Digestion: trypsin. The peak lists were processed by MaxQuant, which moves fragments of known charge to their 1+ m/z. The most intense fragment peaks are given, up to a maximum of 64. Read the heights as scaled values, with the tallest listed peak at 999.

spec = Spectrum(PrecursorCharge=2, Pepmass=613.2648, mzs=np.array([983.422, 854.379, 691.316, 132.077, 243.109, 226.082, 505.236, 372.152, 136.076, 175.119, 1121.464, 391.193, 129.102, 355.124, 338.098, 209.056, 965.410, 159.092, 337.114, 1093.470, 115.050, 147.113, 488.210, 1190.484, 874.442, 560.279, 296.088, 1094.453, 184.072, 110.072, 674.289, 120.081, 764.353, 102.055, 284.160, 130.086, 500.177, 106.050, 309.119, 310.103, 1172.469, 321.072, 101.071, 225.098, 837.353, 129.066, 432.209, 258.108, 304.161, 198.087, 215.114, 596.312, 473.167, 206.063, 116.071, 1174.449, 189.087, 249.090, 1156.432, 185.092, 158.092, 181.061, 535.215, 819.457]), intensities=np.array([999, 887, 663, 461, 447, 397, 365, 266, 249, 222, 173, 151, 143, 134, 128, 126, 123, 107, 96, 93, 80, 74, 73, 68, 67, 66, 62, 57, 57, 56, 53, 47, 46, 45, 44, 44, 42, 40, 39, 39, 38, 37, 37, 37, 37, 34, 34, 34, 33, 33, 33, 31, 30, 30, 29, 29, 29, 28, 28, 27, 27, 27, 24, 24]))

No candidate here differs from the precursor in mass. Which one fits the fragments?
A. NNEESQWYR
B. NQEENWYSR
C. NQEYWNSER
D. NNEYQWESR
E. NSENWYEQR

The answer is NQEYWNSER, option C. The b and y ions that match come to 1 for A, 5 for B, 10 for C, 2 for D and 1 for E.

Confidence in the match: very strong, 99%
Interpreted peaks:
* 101.071 = imm(Q)
* 102.055 = imm(E)
* 136.076 = imm(Y)
* 158.092 = y1-NH3
* 159.092 = imm(W)
* 175.119 = y1
* 215.114 = a2
* 225.098 = b2-H2O
* 226.082 = b2-NH3
* 243.109 = b2
* 258.108 = internal-QE
* 304.161 = y2
* 355.124 = b3-NH3
* 372.152 = b3
* 391.193 = y3
* 488.210 = y4-NH3
* 505.236 = y4
* 535.215 = b4
* 674.289 = y5-NH3
* 691.316 = y5
* 837.353 = y6-NH3
* 854.379 = y6
* 965.410 = y7-H2O
* 983.422 = y7
* 1093.470 = y8-H2O
* 1094.453 = y8-NH3